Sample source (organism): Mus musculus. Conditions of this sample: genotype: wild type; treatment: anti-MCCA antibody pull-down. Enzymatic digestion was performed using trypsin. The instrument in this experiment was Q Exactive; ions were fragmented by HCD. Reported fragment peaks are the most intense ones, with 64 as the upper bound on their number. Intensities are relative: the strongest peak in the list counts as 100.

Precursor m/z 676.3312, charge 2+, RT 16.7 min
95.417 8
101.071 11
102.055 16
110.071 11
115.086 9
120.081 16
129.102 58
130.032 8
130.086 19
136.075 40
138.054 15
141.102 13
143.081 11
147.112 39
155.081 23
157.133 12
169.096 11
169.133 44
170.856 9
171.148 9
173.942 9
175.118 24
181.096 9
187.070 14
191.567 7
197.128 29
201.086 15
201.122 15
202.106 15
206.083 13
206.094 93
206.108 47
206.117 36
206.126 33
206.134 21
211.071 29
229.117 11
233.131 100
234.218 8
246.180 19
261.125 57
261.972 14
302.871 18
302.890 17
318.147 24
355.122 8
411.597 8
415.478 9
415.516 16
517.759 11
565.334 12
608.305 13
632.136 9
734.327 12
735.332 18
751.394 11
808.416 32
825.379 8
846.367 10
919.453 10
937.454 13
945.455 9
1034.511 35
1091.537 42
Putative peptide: M[Oxidation]LGPEGGEGYVVK
ID confidence: 99%
Elemental formula: C59H94N14O20S
Calculated monoisotopic mass: 1350.6490 Da
Matched intensity: 42%
Bonds covered: 8 of 12
Species: Mus musculus
Order taken from the database: M1-L2, G7-E8, G9-V11
Assigned peaks:
| m/z | ion |
|---|---|
| 147.112 | y1 |
| 246.180 | y2 |
| 565.334 | y5 |
| 751.394 | y7 |
| 808.416 | y8 |
| 937.454 | y9 |
| 1034.511 | y10 |
| 517.759 | y10++ |
| 1091.537 | y11 |
| 261.125 | b2 |
| 318.147 | b3 |
| 129.102 | y1-H2O |
| 130.086 | y1-NH3 |
| 919.453 | y9-H2O |
| 197.128 | b2-CH4SO |
| 233.131 | a2 |
| 102.055 | imm(E) |
| 136.075 | imm(Y) |